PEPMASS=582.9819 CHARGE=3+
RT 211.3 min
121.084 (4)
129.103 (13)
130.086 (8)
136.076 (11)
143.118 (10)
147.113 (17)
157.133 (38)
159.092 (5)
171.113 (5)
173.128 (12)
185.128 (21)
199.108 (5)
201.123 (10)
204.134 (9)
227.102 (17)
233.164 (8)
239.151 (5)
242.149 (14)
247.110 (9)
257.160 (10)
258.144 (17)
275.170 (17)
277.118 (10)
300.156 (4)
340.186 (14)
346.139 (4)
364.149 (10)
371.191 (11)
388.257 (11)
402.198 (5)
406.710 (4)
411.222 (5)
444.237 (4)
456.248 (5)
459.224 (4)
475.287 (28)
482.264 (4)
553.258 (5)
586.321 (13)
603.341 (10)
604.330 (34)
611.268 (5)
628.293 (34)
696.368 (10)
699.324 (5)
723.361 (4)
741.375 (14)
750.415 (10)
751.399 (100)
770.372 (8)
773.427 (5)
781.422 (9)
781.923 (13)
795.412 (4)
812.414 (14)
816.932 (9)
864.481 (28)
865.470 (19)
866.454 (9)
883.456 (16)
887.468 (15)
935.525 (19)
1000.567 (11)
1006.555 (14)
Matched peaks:
147.113,y1+ +K
275.170,y2+ +Q
388.257,y3+ +I
475.287,y4+ +S
604.330,y5+ +E
751.399,y6+ +F
864.481,y7+ +I
935.525,y8+ +A
1006.555,y9+ +A
201.123,b2+ +IS
402.198,b4+ +SN
628.293,b6+ +PE
741.375,b7+ +L
812.414,b8+ +A
883.456,b9+ +A
129.103,y1-H2O+
130.086,y1-NH3+
257.160,y2-H2O+
258.144,y2-NH3+
586.321,y5-H2O+
611.268,b6-NH3+
723.361,b7-H2O+
173.128,a2+
157.133,int LA-CO
185.128,int LA
199.108,int PE-CO
227.102,int PE
242.149,int IQ
277.118,int FE
340.186,int PEL
346.139,int FES-H2O
364.149,int FES
411.222,int PELA
482.264,int PELAA
Assignment: ISSNPELAAIFESIQK
Confidence: firm, 99%
Formula: C78H127N19O26; Monoisotopic mass: 1745.9200 Da; Error: +2.2 ppm; Share of listed intensity explained: 71%; Bond coverage: 12 of 15; Species: Homo sapiens; Neutral mass: 1745.924 Da

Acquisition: Species sampled: Homo sapiens. Recorded for this sample: material: peripheral blood mononuclear cell nuclear extract; treatment: none (nuclear proteome); extract: nuclear extract, FASP digest; method: label-free, SAX fractionation; fraction: SAX pH 4. Method used for fragmentation: HCD.